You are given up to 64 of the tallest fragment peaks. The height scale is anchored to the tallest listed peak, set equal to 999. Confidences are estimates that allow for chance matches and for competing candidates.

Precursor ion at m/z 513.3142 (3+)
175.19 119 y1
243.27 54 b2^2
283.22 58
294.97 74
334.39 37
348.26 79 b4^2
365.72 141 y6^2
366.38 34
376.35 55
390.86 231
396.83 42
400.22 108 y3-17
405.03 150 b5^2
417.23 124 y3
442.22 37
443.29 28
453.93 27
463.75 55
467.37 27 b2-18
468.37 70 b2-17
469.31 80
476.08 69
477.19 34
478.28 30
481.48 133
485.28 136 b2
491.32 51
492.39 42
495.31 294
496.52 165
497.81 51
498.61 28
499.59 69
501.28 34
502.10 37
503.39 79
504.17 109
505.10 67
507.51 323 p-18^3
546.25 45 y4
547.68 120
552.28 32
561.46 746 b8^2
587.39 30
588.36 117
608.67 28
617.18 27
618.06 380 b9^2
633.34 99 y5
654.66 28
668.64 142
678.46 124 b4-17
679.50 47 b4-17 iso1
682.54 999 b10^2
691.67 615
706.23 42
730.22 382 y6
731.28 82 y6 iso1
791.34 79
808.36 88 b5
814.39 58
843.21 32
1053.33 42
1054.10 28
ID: [+229.1629]-VRPLLPSELER
Probability correct: 0.99
Mods: a TMT 6/10/11-plex tag on the N-terminus
Matched intensity: 55%
Bonds covered: 8 of 10
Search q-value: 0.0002
Protein: Kinesin-like protein KIF20A (KIF20A, O95235)
Neutral mass: 1536.921 Da
Residues the ladder does not order: V1-R2, P3-L4

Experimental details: The biological source of the sample is Homo sapiens. The digestion used trypsin. Mass spectrometer: Orbitrap Fusion. Fragmentation method: CID. Fragment m/z values are accurate only to about 0.5.